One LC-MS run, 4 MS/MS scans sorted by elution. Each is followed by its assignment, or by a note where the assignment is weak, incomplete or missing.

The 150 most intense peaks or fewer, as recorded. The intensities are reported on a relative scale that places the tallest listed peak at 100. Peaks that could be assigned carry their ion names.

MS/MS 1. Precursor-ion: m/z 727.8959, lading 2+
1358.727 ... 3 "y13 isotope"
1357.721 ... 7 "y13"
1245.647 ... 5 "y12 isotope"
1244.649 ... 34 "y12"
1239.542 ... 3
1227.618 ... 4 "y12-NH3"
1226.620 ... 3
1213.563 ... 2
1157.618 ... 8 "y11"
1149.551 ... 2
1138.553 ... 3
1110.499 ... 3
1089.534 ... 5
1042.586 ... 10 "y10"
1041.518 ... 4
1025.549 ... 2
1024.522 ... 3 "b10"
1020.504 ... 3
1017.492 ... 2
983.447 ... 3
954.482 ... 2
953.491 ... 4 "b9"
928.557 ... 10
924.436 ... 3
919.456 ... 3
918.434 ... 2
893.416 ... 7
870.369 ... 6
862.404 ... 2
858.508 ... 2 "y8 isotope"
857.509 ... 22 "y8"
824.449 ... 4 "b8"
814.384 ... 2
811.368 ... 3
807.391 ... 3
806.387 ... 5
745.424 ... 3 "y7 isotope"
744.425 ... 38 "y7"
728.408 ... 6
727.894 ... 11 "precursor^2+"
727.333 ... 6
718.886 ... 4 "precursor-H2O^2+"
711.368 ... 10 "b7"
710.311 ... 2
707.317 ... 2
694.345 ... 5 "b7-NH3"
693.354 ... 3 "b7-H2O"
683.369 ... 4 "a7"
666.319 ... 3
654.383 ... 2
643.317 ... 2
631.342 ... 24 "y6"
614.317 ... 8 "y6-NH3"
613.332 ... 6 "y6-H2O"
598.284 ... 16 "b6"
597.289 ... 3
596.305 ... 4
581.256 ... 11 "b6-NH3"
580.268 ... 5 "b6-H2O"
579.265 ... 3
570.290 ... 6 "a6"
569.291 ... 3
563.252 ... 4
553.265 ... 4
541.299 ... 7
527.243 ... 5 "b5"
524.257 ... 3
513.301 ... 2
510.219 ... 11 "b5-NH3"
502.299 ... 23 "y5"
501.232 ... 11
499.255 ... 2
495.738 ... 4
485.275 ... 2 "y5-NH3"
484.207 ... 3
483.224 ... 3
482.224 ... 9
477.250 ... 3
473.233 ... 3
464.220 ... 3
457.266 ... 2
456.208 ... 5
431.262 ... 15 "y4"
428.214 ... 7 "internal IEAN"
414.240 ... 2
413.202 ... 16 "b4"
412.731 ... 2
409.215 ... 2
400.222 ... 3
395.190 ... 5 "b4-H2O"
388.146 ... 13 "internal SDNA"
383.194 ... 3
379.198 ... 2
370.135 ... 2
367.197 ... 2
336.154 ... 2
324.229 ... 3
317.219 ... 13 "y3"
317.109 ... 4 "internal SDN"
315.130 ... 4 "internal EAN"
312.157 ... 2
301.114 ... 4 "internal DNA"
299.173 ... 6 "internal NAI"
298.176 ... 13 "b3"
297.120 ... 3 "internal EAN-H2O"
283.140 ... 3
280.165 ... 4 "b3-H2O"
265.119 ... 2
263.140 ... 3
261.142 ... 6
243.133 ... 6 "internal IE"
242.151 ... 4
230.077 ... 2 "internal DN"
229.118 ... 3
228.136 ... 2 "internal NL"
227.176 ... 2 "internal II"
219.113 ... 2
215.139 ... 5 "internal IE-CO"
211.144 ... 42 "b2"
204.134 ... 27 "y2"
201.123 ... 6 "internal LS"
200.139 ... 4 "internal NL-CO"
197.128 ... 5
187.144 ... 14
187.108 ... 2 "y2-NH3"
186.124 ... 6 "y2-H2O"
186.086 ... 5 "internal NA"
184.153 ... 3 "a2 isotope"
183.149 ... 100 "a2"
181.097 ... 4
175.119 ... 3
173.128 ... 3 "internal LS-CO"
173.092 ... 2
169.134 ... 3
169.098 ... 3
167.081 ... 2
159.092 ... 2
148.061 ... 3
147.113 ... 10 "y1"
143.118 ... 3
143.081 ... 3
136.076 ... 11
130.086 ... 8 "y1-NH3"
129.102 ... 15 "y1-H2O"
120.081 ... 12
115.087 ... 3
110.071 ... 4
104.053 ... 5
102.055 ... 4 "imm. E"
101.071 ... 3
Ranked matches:
* PLSDNAIIEANLGK: very strong, 99%

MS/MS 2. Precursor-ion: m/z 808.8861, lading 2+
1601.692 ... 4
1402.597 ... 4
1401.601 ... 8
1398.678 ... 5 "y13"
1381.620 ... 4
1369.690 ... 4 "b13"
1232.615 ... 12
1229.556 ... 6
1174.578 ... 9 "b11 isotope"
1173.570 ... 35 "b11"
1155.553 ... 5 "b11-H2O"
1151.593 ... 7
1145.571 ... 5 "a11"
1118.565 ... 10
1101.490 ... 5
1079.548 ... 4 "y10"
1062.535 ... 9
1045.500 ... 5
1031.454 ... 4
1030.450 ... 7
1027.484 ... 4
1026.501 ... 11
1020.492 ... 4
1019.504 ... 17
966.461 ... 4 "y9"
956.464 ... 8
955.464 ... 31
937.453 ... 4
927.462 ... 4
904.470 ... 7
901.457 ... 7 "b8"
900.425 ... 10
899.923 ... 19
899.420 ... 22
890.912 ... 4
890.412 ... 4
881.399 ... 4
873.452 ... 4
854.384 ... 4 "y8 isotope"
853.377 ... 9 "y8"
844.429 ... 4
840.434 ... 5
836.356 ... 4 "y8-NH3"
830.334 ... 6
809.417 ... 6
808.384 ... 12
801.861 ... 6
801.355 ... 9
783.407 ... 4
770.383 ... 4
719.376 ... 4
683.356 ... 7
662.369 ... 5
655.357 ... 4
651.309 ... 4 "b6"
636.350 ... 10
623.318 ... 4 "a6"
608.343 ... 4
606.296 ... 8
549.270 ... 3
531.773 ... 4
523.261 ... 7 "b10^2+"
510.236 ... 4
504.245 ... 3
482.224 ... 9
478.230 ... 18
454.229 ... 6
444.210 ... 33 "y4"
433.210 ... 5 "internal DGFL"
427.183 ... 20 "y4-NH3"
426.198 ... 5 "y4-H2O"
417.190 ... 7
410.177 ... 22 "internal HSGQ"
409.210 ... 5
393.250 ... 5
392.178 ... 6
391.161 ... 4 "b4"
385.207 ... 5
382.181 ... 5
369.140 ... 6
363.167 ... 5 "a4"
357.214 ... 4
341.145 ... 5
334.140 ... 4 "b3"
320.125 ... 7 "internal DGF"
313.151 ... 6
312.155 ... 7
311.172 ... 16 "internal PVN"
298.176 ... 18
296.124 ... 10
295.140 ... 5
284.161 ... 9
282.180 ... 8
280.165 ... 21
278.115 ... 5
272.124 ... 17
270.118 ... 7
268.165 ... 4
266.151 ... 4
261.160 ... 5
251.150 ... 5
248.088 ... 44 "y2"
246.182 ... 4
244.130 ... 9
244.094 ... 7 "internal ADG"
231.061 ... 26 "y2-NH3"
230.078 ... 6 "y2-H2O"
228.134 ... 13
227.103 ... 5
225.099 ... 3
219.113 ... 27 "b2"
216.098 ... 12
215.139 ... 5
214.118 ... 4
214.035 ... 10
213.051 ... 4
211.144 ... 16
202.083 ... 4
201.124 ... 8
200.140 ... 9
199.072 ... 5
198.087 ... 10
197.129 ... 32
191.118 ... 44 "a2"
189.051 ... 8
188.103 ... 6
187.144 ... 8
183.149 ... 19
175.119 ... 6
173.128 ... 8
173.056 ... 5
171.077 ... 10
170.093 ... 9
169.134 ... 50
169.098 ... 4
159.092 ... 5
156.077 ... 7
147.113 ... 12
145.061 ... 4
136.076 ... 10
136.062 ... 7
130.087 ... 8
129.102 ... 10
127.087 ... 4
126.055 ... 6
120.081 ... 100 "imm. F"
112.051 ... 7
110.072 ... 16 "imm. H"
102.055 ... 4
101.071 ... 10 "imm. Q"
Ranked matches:
* FADGFLIHSGQPVND: moderate, 75%

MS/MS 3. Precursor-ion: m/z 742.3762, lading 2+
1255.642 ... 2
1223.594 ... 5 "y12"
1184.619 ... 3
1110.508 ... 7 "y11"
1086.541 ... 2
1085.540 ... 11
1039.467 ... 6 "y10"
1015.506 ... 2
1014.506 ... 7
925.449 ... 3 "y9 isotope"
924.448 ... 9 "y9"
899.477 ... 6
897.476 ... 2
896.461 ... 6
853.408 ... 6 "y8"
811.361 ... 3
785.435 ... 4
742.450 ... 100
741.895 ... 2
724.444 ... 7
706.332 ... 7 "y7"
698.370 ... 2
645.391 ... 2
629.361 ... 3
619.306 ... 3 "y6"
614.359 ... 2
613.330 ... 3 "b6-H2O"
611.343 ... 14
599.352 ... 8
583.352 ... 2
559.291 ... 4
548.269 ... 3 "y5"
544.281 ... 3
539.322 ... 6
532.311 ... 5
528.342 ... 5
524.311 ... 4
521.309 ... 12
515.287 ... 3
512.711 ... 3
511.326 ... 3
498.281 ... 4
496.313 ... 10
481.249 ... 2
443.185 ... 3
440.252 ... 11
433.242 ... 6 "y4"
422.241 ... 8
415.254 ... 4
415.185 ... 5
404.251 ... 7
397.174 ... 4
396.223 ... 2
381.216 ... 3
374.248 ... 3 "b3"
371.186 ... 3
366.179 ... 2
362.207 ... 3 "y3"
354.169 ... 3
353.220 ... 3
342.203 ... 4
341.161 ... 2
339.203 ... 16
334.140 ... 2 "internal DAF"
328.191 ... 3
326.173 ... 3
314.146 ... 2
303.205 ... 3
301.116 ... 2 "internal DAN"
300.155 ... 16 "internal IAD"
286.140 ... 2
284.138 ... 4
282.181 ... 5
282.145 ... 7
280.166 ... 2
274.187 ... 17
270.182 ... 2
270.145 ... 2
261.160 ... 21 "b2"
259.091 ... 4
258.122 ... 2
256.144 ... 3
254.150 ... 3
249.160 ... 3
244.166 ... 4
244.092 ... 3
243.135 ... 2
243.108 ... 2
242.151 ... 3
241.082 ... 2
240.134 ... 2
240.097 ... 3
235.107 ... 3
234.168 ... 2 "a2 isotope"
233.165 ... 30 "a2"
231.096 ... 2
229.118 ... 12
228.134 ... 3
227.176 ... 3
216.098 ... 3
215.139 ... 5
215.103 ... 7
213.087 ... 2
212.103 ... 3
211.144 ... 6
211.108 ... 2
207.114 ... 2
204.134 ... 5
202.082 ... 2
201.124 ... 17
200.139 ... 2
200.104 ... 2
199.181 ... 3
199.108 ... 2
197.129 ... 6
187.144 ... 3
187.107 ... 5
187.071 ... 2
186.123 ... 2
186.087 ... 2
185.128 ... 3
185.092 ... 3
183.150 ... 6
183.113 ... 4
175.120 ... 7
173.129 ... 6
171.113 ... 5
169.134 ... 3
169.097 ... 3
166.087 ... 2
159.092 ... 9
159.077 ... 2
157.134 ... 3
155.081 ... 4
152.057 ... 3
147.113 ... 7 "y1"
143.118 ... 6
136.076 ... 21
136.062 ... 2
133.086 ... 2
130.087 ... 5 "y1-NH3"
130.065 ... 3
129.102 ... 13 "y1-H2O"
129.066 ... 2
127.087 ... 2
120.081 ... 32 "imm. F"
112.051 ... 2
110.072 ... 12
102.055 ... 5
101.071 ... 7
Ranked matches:
* FIIADAFSADANTK: very strong, 99%

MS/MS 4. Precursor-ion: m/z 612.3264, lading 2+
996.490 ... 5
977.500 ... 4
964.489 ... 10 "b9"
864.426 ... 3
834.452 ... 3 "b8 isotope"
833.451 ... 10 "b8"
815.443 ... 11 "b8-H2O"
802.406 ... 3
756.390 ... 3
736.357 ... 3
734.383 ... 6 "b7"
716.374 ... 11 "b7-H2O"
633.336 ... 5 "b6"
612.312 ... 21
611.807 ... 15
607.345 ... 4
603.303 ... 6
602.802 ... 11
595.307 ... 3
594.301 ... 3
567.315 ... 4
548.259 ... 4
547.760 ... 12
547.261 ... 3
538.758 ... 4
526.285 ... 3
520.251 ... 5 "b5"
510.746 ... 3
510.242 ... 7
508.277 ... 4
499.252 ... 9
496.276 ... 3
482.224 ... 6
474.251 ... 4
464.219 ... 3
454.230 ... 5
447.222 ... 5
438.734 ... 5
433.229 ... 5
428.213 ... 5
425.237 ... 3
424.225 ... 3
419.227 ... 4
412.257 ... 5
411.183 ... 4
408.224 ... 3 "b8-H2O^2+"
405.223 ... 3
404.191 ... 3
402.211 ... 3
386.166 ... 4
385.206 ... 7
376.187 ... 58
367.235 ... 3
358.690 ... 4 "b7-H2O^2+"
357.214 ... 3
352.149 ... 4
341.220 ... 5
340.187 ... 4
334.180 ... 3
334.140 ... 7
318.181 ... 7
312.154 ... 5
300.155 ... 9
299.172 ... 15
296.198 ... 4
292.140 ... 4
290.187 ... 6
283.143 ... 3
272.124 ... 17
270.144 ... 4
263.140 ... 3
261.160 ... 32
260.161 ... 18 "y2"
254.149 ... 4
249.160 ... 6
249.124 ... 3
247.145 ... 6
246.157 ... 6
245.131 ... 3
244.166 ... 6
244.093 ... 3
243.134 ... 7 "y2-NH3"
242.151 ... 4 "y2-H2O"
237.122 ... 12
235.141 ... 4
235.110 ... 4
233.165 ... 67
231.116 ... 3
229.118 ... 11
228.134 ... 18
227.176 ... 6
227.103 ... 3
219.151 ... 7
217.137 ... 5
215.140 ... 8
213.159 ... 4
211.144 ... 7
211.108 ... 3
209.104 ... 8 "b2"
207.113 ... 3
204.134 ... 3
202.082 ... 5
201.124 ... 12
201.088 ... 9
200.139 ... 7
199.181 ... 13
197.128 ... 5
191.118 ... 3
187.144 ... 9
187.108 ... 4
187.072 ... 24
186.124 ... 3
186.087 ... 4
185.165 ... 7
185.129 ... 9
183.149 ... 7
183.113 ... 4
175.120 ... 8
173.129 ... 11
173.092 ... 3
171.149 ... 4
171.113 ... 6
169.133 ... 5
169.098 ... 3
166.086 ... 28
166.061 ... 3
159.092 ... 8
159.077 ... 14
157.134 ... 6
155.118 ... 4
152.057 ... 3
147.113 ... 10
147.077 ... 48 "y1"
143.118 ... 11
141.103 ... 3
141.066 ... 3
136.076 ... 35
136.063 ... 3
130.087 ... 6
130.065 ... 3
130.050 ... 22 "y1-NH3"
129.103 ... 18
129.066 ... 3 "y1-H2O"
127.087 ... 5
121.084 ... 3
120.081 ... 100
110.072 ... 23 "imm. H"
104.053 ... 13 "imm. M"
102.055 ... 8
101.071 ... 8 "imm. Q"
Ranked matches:
* AHPDVLTVMLQ: very strong, 99%

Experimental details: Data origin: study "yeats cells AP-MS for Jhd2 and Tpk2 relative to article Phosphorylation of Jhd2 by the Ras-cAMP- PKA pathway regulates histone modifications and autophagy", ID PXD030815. This sample is of Saccharomyces cerevisiae origin. The study asks how glucose availability, via the Ras-cAMP-PKA pathway, regulates histone H3K4 trimethylation through phosphorylation of the demethylase Jhd2 by the PKA subunit Tpk2. Affinity purification-mass spectrometry of tagged Jhd2 and Tpk2 from yeast was used to find interacting proteins and to map Jhd2 phosphorylation sites (S321, S340). Recorded for this sample: material: affinity-purified protein complexes from cell lysate; medium: YPD rich medium; time: grown to OD600 1.0; extract: anti-FLAG or IgG bead affinity purification, on-bead trypsin digest. The protease used was trypsin. The peptide ions were fragmented by HCD; the mass spectrometer was Q Exactive HF.